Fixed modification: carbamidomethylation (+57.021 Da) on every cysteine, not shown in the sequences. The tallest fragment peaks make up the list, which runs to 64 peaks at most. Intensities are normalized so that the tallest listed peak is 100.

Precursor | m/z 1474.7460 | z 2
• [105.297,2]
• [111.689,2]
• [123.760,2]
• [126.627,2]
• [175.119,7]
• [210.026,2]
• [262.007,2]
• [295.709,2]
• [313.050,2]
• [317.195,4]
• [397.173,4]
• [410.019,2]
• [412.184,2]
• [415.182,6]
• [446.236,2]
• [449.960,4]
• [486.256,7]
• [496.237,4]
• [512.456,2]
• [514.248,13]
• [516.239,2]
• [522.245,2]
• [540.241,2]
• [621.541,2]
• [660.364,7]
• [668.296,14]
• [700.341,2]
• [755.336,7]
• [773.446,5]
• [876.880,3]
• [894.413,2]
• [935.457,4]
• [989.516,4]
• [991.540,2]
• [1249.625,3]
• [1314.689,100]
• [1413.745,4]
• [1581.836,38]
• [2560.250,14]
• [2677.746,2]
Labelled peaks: 175.119 y1; 317.195 y3; 446.236 y4; 660.364 y6; 773.446 y7; 989.516 y9; 1314.689 y12; 1413.745 y13; 1581.836 y15; 415.182 b4; 514.248 b5; 700.341 b7; 397.173 b4-H2O; 496.237 b5-H2O; 486.256 a5; 412.184 internal-PADQ; 540.241 internal-PADQQ; 668.296 internal-PADQQQ
Top candidate: EVEGVVSPADQQQPAVPEVTDITLEAAR
Estimated confidence: 90%
Mods: none
Elemental formula: C126H206N34O47
Precursor error: -0.0 ppm
Share of listed intensity explained: 78%
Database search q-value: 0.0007
Protein: 69 kDa paraflagellar rod protein (PFRA, P22225)
Position in protein: 5-32
Taxon: Trypanosoma brucei

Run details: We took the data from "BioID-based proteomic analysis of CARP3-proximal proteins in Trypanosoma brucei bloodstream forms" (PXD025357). The biological source of the sample is Trypanosoma brucei. Experimental condition: material: cells; time: bloodstream form. The digestion used trypsin. The data come from Q Exactive. The software merged each recognised isotope cluster into one peak at charge 1.